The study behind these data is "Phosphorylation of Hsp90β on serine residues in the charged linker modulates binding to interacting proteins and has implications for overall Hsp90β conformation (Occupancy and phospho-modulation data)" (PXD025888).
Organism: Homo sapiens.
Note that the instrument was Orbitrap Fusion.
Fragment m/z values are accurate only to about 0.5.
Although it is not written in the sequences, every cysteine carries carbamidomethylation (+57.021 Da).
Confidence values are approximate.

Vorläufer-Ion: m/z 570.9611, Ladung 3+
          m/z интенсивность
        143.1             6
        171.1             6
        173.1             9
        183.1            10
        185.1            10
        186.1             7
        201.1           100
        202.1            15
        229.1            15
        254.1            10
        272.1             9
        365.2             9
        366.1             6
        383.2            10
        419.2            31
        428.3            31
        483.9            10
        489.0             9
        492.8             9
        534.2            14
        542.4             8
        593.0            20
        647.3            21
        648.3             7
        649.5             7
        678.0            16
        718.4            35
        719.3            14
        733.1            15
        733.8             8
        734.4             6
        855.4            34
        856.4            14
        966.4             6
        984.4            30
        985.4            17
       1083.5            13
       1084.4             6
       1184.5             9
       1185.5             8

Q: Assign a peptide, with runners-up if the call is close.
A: DLQGLTVEHAIDSFR(+10.01)
Estimated confidence: 99%
Could also be: none close

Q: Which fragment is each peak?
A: y1 (185.1), a2 (201.1), b2 (229.1), y3 (419.2), y7^2+ (428.3), y8-H2O^2+ (483.9), y8^2+ (492.8), y4 (534.2), y9^2+ (542.4), y10^2+ (593.0), y5 (647.3), y5 M+1 (648.3), y11^2+ (649.5), y12^2+ (678.0), y6 (718.4), y6 M+1 (719.3), y7 (855.4), y8-H2O (966.4), y8 (984.4), y8 M+1 (985.4), y9 (1083.5), y9 M+1 (1084.4), y10 (1184.5), y10 M+1 (1185.5)

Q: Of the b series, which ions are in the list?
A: b2.

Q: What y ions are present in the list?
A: y1, y3, y4, y5, y6, y7, y8, y9, y10, y11 and y12.

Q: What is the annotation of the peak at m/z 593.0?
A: mz=593.0; ion=y10^2+; description=the last 10 residues (TVEHAIDSFR), charge 2+